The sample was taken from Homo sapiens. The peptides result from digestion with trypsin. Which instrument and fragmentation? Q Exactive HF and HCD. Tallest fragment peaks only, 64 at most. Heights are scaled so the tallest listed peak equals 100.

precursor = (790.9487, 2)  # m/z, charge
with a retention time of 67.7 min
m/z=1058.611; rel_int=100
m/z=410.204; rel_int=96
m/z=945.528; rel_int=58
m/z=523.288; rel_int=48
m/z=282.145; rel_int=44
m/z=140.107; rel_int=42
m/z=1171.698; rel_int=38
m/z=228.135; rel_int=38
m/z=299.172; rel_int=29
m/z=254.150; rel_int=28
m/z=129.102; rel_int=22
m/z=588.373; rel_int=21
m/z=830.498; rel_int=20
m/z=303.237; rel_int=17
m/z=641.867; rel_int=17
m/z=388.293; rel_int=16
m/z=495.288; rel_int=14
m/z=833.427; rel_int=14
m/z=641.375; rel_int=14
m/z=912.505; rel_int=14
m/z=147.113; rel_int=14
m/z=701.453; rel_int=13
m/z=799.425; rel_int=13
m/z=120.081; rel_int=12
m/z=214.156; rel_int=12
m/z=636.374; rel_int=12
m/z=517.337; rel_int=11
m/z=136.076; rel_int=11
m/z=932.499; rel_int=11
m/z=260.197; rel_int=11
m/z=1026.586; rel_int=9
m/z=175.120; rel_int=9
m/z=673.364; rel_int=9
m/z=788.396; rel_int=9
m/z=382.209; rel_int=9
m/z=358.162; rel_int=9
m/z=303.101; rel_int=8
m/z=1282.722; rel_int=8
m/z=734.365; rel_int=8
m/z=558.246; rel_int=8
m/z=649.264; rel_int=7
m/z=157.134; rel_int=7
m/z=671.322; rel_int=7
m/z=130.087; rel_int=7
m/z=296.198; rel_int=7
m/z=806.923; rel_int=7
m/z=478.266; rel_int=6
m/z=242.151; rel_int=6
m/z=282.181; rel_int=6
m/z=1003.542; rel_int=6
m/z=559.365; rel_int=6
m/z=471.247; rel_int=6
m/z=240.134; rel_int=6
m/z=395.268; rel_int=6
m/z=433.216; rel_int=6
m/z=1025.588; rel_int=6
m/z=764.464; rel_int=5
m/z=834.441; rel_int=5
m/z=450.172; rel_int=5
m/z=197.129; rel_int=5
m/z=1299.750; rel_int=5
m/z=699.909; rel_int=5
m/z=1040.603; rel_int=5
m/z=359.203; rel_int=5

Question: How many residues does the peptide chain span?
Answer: Number of residues: 14.

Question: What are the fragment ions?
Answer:
  147.11 y1
  260.20 y2
  388.29 y3
  517.34 y4
  588.37 y5
  701.45 y6
  830.50 y7
  945.53 y8
  1058.61 y9
  1171.70 y10
  1299.75 y11
  699.91 y12++
  282.15 b3
  410.20 b4
  523.29 b5
  636.37 b6
  129.10 y1-H2O
  130.09 y1-NH3
  1040.60 y9-H2O
  1282.72 y11-NH3
  641.38 y11-H2O++
  641.87 y11-NH3++
  734.37 b7-NH3
  254.15 a3
  382.21 a4
  214.16 int(QI-CO)
  228.14 int(VQ)
  242.15 int(QI)
  299.17 int(AVQ)
  358.16 int(LDE)
  471.25 int(ILDE)

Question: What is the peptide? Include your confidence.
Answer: [-17.0265]-QAVQILDELAEKLK
Reliability: very strong, 99%
Other contenders: none found

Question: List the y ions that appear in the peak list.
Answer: y1, y2, y3, y4, y5, y6, y7, y8, y9, y10, y11 and y12.

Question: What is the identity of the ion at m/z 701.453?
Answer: m/z 701.453 is due to y6, that is, the last 6 residues (LAEKLK), charge 1+.

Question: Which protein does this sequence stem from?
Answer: Endophilin-A2 (SH3GL1, Q99961), residues 228 to 241.